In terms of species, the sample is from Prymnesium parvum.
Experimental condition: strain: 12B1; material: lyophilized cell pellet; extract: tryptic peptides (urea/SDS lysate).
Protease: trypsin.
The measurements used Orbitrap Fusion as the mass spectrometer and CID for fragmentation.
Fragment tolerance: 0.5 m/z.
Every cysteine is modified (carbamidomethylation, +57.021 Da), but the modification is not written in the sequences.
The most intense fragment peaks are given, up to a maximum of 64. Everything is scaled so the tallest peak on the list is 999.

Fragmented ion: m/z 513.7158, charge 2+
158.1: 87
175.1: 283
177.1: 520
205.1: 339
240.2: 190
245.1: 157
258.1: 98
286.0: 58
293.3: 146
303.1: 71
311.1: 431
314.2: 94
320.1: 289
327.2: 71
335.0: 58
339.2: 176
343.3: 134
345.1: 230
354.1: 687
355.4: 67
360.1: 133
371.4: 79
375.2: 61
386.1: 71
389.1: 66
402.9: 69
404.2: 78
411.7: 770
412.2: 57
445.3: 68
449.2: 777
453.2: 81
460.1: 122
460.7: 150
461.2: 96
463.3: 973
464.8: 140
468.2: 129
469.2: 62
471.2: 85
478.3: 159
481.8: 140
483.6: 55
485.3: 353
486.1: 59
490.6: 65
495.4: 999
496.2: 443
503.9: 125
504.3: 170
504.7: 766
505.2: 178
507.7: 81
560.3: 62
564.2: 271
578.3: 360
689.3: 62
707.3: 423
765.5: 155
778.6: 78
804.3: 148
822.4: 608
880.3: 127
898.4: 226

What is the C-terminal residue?
Lysine, written K.

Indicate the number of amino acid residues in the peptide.
8 residues.

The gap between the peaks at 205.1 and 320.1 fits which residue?
The gap comes to 115.0. The residue that fits is aspartate (D), residue mass 115.0.

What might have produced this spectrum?
GFDEDCRK
Conf.: 0.99

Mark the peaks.
- y3, 463.3
- b4, 449.2
- y6++, 411.7
- precursor-H2O++, 504.7
- y5++, 354.1
- y6, 822.4
- a2, 177.1
- y5, 707.3
- y4, 578.3
- y7++, 485.3
- b2, 205.1
- b3, 320.1
- b5, 564.2
- b7, 880.3
- y3-H2O, 445.3
- y4-H2O, 560.3
- y5-H2O, 689.3

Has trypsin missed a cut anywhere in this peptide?
Number missed: 1, directly after R7.